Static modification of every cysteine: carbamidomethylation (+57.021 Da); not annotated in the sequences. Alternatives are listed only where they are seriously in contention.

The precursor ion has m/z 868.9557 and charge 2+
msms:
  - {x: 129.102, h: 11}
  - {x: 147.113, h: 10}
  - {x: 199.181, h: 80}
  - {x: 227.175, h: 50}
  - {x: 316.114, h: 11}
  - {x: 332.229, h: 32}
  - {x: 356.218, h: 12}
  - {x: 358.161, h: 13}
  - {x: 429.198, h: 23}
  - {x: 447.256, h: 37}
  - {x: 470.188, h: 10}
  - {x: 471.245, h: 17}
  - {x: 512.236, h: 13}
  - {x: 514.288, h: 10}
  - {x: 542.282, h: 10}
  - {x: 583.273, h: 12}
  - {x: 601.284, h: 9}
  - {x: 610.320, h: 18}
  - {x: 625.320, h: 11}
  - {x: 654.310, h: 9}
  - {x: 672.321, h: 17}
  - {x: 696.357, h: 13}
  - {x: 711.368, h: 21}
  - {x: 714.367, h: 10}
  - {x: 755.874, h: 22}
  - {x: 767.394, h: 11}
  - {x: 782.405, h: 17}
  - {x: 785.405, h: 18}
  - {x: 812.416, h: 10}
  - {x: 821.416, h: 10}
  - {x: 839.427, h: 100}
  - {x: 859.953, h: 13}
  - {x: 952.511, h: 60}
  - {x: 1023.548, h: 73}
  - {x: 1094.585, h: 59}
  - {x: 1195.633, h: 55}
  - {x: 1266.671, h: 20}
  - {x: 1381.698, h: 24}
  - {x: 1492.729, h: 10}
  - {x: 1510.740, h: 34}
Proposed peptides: {"IIEDATAALGATYN[+0.9840]GKK": "99%"}
Modifications: deamidation on N14
Chemical formula: C76H125N19O27
Monoisotopic mass: 1735.8992 Da
Error: -1.4 ppm
Intensity explained: 93%
From protein: 3-amino-5-hydroxybenzoic acid synthase family protein (SMUL_1930, A0AA86E021)
Protein positions: 151-167
Taxon: Sulfurospirillum multivorans
Measured neutral mass: 1735.897 Da
Residues whose order the peaks leave open: G15-K16
Annotation:
147.113 → y1 +K
332.229 → y3 +GK
447.256 → y4 +N[+0.9840]
610.320 → y5 +Y
711.368 → y6 +T
782.405 → y7 +A
839.427 → y8 +G
952.511 → y9 +L
1023.548 → y10 +A
1094.585 → y11 +A
1195.633 → y12 +T
1266.671 → y13 +A
1381.698 → y14 +D
1510.740 → y15 +E
755.874 → y15++
812.416 → y16++ +I
227.175 → b2 +II
356.218 → b3 +E
471.245 → b4 +D
542.282 → b5 +A
714.367 → b7 +TA
785.405 → b8 +A
129.102 → y1-H2O
821.416 → y8-H2O
1492.729 → y15-H2O
625.320 → b6-H2O
696.357 → b7-H2O
767.394 → b8-H2O
199.181 → a2
514.288 → a5
859.953 → prec-H2O++
316.114 → internal EDA
358.161 → internal IED
429.198 → internal IEDA

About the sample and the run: The study covers Sulfurospirillum multivorans and Sulfurospirillum cavolei NBRC 109482. Sample conditions: material: cells; extract: crude extract, short SDS gel cleanup. Protease: trypsin. Measured on Orbitrap Fusion (HCD).